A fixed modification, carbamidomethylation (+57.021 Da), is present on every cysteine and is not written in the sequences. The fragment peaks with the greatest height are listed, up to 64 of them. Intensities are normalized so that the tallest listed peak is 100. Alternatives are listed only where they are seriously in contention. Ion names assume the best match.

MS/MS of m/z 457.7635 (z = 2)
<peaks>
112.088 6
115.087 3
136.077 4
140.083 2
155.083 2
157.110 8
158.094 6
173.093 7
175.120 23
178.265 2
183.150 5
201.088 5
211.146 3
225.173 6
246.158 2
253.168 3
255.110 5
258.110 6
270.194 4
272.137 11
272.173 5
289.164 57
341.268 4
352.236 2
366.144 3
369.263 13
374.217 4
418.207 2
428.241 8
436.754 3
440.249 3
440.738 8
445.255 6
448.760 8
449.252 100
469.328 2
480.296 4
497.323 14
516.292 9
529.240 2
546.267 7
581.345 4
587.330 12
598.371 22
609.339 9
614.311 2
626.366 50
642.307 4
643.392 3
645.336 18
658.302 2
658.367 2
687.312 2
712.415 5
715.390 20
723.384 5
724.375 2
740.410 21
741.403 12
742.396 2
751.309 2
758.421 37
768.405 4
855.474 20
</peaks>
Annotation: 112.088: R-NH3 immonium, 157.110: y1-H2O+, 158.094: y1-NH3+, 175.120: y1+, 253.168: b2-NH3+, 270.194: b2+, 272.137: y2-NH3+, 289.164: y2+, 341.268: a3+, 352.236: b3-NH3+, 369.263: b3+, 418.207: y3+, 448.760: p-H2O++, 449.252: p-NH3++, 469.328: a4+, 480.296: b4-NH3+, 497.323: b4+, 529.240: y4-NH3+, 546.267: y4+, 598.371: a5+, 609.339: b5-NH3+, 626.366: b5+, 645.336: y5+, 712.415: a6+, 723.384: b6-NH3+, 740.410: b6+, 758.421: y6+
Rank 1: RLVQENR
Assignment confidence: confident, 99%
Modified residues: none
Formula: C37H67N15O12
Precursor error: +3.4 ppm
Share of listed intensity explained: 70%
Bonds covered: 6 of 6
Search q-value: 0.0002
Residues whose order the peaks leave open: none
Probable co-eluting peptide: AEGAAAAGAAR/2 at m/z 458.24, with 201.088: b2+, 246.158: y2+, 258.110: b3+, 374.217: y4+, 445.255: y5+, 516.292: y6+, 587.330: y7+, 658.367: y8+, 715.390: y9+

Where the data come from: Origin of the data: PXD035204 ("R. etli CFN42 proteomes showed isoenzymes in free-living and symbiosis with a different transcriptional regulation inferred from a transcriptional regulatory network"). organism=Rhizobium etli CFN 42. Proteins were proteolysed with trypsin. Run on LTQ, fragmented with HCD.